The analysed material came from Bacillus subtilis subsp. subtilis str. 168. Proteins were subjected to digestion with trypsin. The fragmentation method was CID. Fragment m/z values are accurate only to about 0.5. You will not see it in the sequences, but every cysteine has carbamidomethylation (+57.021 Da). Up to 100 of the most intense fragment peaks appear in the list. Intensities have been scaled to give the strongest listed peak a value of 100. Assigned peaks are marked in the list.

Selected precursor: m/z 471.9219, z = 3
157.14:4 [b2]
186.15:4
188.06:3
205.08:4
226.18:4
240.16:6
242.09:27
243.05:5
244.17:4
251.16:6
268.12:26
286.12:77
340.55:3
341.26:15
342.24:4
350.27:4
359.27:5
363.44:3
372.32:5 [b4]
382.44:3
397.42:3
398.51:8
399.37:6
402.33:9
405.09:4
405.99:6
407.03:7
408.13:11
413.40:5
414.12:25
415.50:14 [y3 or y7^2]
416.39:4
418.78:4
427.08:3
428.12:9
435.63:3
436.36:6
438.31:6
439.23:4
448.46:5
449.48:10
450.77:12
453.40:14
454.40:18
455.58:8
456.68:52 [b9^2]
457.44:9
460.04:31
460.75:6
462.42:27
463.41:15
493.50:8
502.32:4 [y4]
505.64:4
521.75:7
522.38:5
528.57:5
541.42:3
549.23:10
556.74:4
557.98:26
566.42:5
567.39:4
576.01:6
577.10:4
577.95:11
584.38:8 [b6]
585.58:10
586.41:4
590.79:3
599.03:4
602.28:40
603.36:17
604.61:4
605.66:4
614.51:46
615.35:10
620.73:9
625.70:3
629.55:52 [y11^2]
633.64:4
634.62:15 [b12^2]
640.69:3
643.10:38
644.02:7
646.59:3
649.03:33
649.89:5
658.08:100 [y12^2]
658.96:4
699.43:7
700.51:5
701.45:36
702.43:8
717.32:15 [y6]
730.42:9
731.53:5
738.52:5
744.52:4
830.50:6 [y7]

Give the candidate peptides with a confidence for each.
VGSQVIINTSHMK
P(correct): 0.99

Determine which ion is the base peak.
m/z 658.08 is y12^2: the last 12 residues (GSQVIINTSHMK), charge 2+.

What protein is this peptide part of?
Uncharacterized protein YdhK (ydhK, O05503), residues 84 to 96.